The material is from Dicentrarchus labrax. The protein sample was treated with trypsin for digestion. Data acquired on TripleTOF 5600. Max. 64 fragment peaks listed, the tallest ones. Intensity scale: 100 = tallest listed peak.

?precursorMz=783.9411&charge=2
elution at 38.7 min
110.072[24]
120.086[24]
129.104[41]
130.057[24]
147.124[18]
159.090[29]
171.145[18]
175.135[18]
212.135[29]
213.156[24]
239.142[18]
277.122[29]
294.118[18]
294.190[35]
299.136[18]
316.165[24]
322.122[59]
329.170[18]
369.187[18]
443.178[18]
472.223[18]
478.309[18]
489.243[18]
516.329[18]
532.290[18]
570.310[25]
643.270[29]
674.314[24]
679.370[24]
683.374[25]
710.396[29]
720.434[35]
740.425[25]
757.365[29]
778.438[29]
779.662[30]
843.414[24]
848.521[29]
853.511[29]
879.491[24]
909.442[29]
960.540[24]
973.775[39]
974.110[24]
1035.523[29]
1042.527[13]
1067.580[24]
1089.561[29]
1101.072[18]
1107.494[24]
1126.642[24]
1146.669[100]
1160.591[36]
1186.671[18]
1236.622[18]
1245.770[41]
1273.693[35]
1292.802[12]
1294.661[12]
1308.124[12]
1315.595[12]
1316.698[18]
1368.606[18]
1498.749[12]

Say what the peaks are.
478.309 (y4), 720.434 (y6 +IE), 848.521 (y7 +K), 1146.669 (y10 +GLQ), 1245.770 (y11 +V), 710.396 (y12(2+) +C[+71.0371]), 322.122 (b2 +FC[+71.0371]), 960.540 (b8), 1089.561 (b9 +E), 1160.591 (b10 +A), 1273.693 (b11 +I), 129.104 (y1-H2O)

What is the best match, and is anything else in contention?
FC[+71.0371]VGLQKIEAIFK
Chance of being right: 99%

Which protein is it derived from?
creatine kinase (ckma, A0A8C4GJ74), residues 253 to 265.